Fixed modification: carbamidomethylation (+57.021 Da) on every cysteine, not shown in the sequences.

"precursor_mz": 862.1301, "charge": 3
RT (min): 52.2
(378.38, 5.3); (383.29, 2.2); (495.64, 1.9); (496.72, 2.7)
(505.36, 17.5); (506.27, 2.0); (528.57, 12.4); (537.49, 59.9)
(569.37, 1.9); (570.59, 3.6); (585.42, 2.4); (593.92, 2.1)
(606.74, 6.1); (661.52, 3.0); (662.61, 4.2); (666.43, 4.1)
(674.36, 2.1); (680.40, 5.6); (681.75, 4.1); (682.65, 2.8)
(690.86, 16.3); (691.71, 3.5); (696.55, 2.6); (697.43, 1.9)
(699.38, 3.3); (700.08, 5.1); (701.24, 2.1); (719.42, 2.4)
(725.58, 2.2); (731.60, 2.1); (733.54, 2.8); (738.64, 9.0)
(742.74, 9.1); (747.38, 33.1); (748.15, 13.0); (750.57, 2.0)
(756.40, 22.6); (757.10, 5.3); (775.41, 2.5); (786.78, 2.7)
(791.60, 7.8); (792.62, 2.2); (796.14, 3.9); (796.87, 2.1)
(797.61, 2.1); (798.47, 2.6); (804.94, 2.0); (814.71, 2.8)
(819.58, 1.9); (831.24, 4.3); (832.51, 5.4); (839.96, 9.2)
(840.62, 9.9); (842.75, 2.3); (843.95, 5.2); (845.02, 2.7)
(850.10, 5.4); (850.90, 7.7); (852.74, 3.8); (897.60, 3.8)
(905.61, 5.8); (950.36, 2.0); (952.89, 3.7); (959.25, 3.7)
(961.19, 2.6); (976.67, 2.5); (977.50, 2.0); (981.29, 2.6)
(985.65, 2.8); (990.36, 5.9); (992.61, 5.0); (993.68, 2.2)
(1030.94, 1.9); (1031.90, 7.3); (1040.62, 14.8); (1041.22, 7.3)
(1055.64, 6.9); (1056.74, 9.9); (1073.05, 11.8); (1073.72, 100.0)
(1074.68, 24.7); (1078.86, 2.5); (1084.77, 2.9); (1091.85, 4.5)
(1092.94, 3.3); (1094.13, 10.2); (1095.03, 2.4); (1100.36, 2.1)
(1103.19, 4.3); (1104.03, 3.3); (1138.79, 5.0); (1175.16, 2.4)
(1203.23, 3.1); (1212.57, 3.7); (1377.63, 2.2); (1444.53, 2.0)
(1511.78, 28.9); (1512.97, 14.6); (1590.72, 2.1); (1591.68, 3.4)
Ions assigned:
m/z 505.36: y4
m/z 791.60: y7
m/z 905.61: y8
m/z 976.67: y9
m/z 1073.72: y10
m/z 537.49: y10^2+
m/z 680.40: b6
m/z 985.65: b9
m/z 700.08: b13^2+
m/z 1511.78: b14
m/z 756.40: b14^2+
m/z 840.62: b16^2+
m/z 897.60: b17^2+
m/z 1040.62: b20^2+
m/z 1138.79: b22^2+
m/z 1055.64: y10-H2O
m/z 1056.74: y10-NH3
m/z 690.86: b13-H2O^2+
m/z 747.38: b14-H2O^2+
m/z 506.27: y4 isotope
m/z 792.62: y7 isotope
m/z 977.50: y9 isotope
m/z 1074.68: y10 isotope
m/z 1512.97: b14 isotope
Best candidate: TK[Label:13C(6)]TETITGFQVDAIPANGQTPVQR[Label:13C(6)] 99%
Mass error: -0.4 ppm
Intensity explained: 57%
Bond coverage: 9 of 23
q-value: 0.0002
From protein: Fibronectin (Fn1, P11276)
Position in protein: 1926-1949
Stretches of unproven order: T1-I6, T7-F9, Q10-A13, G18-T20, P21-V22, Q23-R24

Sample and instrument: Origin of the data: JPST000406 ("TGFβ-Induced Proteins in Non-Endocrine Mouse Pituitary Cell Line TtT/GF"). The sample originates from Mus musculus. Conditions of this sample: strain: TtT/GF; material: cultured cells; silac mix: vehicle (light) and TGFβ (heavy); fraction: fraction 9. Proteolytic enzyme: trypsin. Acquired on LTQ Orbitrap. Fragment masses are of low resolution, good to about 0.5 m/z.